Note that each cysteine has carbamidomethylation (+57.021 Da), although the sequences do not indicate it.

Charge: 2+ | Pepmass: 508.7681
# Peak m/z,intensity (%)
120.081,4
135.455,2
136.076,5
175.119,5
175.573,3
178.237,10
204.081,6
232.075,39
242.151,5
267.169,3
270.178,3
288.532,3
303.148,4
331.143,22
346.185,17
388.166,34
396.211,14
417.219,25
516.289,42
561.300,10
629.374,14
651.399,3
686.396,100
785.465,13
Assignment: (+43.01)-GMVGIVAGGGR (fairly confident)
Modifications: carbamylation on the N-terminus
Calculated monoisotopic mass: 1015.5233 Da
Mass error: -1.6 ppm
Explained intensity: 83%
Cleavages seen: 7 of 10
Taxon: Spodoptera frugiperda
Observed mass: 1015.522 Da
Order not shown by the fragments: G1-M2
Fragment ions:
m/z 175.119: y1
m/z 204.081: a2
m/z 232.075: b2
m/z 303.148: a3
m/z 331.143: b3
m/z 346.185: y4
m/z 388.166: b4
m/z 417.219: y5
m/z 516.289: y6
m/z 629.374: y7
m/z 686.396: y8
m/z 785.465: y9

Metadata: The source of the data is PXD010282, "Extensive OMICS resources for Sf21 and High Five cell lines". Species listed for the study: Spodoptera frugiperda and Trichoplusia ni. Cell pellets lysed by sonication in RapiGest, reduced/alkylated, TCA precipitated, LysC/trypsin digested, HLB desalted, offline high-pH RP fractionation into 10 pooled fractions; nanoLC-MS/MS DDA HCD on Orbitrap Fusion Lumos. Experimental condition: strain: High Five; material: cells; extract: tryptic peptides, high pH reversed-phase prefractionated; method: MaxQuant Andromeda peak list, HCD FTMS. Digestion: trypsin. Fragment peaks have been charge-reduced to 1+ wherever their charge could be determined.